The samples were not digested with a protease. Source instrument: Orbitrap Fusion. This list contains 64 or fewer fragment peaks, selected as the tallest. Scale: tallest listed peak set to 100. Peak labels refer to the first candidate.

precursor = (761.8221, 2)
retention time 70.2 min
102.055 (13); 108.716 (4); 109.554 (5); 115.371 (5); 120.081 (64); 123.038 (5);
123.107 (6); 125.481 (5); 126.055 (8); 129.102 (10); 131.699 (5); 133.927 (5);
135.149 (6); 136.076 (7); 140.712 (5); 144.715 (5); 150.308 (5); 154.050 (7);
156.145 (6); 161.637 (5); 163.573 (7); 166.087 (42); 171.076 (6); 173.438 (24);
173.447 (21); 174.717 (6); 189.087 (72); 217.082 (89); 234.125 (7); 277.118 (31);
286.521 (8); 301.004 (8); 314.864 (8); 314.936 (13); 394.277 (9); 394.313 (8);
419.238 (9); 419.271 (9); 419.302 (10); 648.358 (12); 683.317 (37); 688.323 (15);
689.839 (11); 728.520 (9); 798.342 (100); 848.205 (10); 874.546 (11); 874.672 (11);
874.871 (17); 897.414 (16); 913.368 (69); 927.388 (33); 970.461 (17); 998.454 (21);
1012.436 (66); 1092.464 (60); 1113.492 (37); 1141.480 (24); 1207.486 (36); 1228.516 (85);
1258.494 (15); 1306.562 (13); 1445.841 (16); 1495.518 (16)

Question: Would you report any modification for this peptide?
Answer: None to report.

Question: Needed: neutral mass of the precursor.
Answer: With 1.00728 as the proton mass, (m/z − 1.00728) × 2 = 1521.630 Da.

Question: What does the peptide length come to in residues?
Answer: Residues: 12.

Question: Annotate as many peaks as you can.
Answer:
217.082 → b2
1228.516 → b10
189.087 → a2
120.081 → immonium F
1092.464 → y8
166.087 → y1
1113.492 → b9
1207.486 → y9
277.118 → y2-H2O
998.454 → b8
970.461 → a8
688.323 → b6
1306.562 → y10
102.055 → immonium E
136.076 → immonium Y

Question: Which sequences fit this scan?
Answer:
  SEVDTRYFDDEF (prob. 0.99)

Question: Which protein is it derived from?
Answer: RAC-beta serine/threonine-protein kinase (AKT2, P31751), residues 432 to 443.

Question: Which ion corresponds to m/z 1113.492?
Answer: The ion observed at m/z 1113.492 is b9. It represents the first 9 residues (SEVDTRYFD), charge 1+.

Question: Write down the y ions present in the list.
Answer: y1, y8, y9 and y10.

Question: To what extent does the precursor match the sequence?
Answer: Error +2.4 ppm vs. calculated m/z 761.8203.